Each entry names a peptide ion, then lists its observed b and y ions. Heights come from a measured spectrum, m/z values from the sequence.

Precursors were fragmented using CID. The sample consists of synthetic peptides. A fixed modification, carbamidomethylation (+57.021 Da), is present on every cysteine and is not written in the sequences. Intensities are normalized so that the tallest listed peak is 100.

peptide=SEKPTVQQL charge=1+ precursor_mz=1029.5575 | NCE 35
345.177	1	b3
388.219	2	y3
442.230	1	b4
487.287	2	y4
543.277	5	b5
588.335	1	y5
642.346	51	b6
685.388	100	y6
770.404	26	b7
813.483	42	y7
898.463	32	b8
942.525	1	y8

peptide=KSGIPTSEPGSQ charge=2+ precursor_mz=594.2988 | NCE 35
216.134	3	b2
234.108	3	y2
273.156	1	b3
291.130	1	y3
336.190	1	b7 2+
386.240	64	b4
388.183	78	y4
449.237	1	b9 2+
477.748	1	b10 2+
483.293	2	b5
517.225	4	y5
521.264	2	b11 2+
584.340	7	b6
604.257	1	y6
671.372	6	b7
705.305	2	y7
800.415	93	b8
802.358	100	y8
897.468	2	b9
915.442	1	y9
954.489	6	b10
972.463	2	y10
1041.521	22	b11
1059.495	1	y11

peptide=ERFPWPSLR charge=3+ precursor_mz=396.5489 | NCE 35
144.605	1	y2 2+
175.119	1	y1
188.121	1	y3 2+
217.113	1	b3 2+
236.648	48	y4 2+
265.640	1	b4 2+
286.151	1	b2
288.203	2	y2
329.687	1	y5 2+
358.679	42	b5 2+
375.235	8	y3
378.214	1	y6 2+
407.206	4	b6 2+
433.219	1	b3
450.722	1	b7 2+
451.748	1	y7 2+
472.288	100	y4
530.272	1	b4
658.367	1	y5
716.352	9	b5
755.420	1	y6

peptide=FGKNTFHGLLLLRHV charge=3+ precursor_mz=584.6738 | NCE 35
205.097	3	b2
206.127	1	y3 2+
224.121	1	b4 2+
255.145	11	y2
274.645	1	b5 2+
319.211	4	y5 2+
333.192	7	b3
348.179	2	b6 2+
375.753	8	y6 2+
411.246	35	y3
416.709	33	b7 2+
432.295	7	y7 2+
445.219	32	b8 2+
447.235	12	b4
460.806	30	y8 2+
501.761	85	b9 2+
524.330	59	y4
529.335	42	y9 2+
548.283	27	b5
558.303	89	b10 2+
602.869	10	y10 2+
614.846	26	b11 2+
637.414	77	y5
653.393	16	y11 2+
671.388	22	b12 2+
695.351	12	b6
710.415	84	y12 2+
749.438	56	b13 2+
750.498	100	y6
774.462	23	y13 2+
802.973	26	y14 2+
817.968	42	b14 2+
832.410	12	b7
863.583	15	y7
889.432	1	b8
920.604	39	y8
1002.516	1	b9
1057.663	2	y9
1115.600	1	b10
1228.684	1	b11
1341.768	1	b12

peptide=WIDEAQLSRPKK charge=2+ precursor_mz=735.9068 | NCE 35
275.208	1	y2
300.171	15	b2
372.261	24	y3
415.198	21	b3
428.772	6	y7 2+
464.290	8	y8 2+
528.362	55	y4
528.812	55	y9 2+
544.240	22	b4
550.280	11	b9 2+
586.325	58	y10 2+
598.807	26	b10 2+
615.277	88	b5
615.394	88	y5
642.867	17	y11 2+
662.854	7	b11 2+
728.478	54	y6
743.336	5	b6
856.420	73	b7
856.536	73	y7
927.573	55	y8
943.452	10	b8
1056.616	37	y9
1099.553	100	b9
1171.643	73	y10
1196.606	5	b10
1284.727	2	y11
1324.701	38	b11

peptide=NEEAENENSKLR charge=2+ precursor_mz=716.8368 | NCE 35
244.093	17	b2
288.203	22	y2
373.135	33	b3
416.298	7	y3
444.173	14	b4
495.254	5	y8 2+
503.330	18	y4
530.773	33	y9 2+
573.215	14	b5
573.239	14	b10 2+
595.294	100	y10 2+
617.373	41	y5
629.781	1	b11 2+
659.815	25	y11 2+
687.258	8	b6
746.416	34	y6
816.301	7	b7
860.458	95	y7
930.344	3	b8
989.501	69	y8
1017.376	4	b9
1060.538	83	y9
1145.471	8	b10
1189.581	34	y10
1258.555	23	b11
1318.623	1	y11

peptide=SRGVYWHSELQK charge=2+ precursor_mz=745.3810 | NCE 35
244.140	11	b2
275.171	10	y2
301.162	10	b3
371.198	3	y6 2+
375.190	2	b6 2+
388.255	18	y3
400.230	7	b4
487.236	8	b8 2+
517.298	13	y4
551.757	20	b9 2+
563.294	21	b5
595.304	17	y9 2+
604.330	34	y5
608.299	49	b10 2+
672.328	100	b11 2+
741.389	1	y6
749.373	1	b6
886.432	33	b7
927.468	10	y7
973.464	9	b8
1090.532	4	y8
1102.506	27	b9
1189.600	1	y9
1215.591	26	b10
1246.621	4	y10
1343.649	11	b11
1402.723	2	y11

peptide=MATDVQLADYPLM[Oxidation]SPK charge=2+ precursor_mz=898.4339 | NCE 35
304.133	1	b3
331.198	6	y3
419.159	4	b4
478.233	3	y4
518.228	9	b5
519.252	1	y9 2+
591.317	1	y5
639.824	2	y11 2+
646.286	11	b6
688.370	69	y6
689.358	12	y12 2+
746.871	1	y13 2+
759.371	30	b7
797.395	5	y14 2+
830.408	21	b8
832.914	1	y15 2+
851.433	46	y7
945.435	18	b9
966.460	63	y8
1037.497	100	y9
1108.498	35	b10
1150.581	52	y10
1205.551	1	b11
1278.640	43	y11
1318.635	2	b12
1377.708	7	y12
1465.670	10	b13
1492.735	2	y13
1552.702	4	b14
1593.783	1	y14
1649.755	1	b15
1664.820	1	y15

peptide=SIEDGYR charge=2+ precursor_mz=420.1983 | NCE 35
175.119	1	y1
201.123	27	b2
320.140	2	y5 2+
330.166	6	b3
338.182	1	y2
376.682	1	y6 2+
395.204	3	y3
445.193	2	b4
502.214	1	b5
510.231	13	y4
639.273	100	y5
665.278	1	b6
752.357	1	y6

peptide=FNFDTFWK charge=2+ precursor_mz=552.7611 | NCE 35
262.119	35	b2
333.192	8	y2
409.187	8	b3
422.205	2	y6 2+
479.227	2	y7 2+
480.261	7	y3
524.214	6	b4
581.308	15	y4
625.262	2	b5
696.335	26	y5
772.330	3	b6
843.404	100	y6
957.446	10	y7
958.409	8	b7

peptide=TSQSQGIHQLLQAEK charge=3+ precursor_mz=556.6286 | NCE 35
189.087	8	b2
238.129	1	y4 2+
276.155	1	y2
294.671	1	y5 2+
317.146	1	b3
347.193	1	y3
351.213	1	y6 2+
404.178	2	b4
415.243	1	y7 2+
420.204	1	b8 2+
475.251	4	y4
483.772	11	y8 2+
484.233	8	b9 2+
532.236	3	b5
540.314	5	y9 2+
540.775	5	b10 2+
568.825	18	y10 2+
588.335	4	y5
589.258	2	b6
597.317	1	b11 2+
632.854	8	y11 2+
661.347	1	b12 2+
676.370	80	y12 2+
696.865	1	b13 2+
701.419	2	y6
702.342	3	b7
740.399	100	y13 2+
761.386	1	b14 2+
783.915	16	y14 2+
829.478	2	y7
839.401	1	b8
966.537	1	y8
967.459	1	b9
1079.621	1	y9
1080.543	1	b10
1136.642	1	y10
1193.627	1	b11
1264.701	1	y11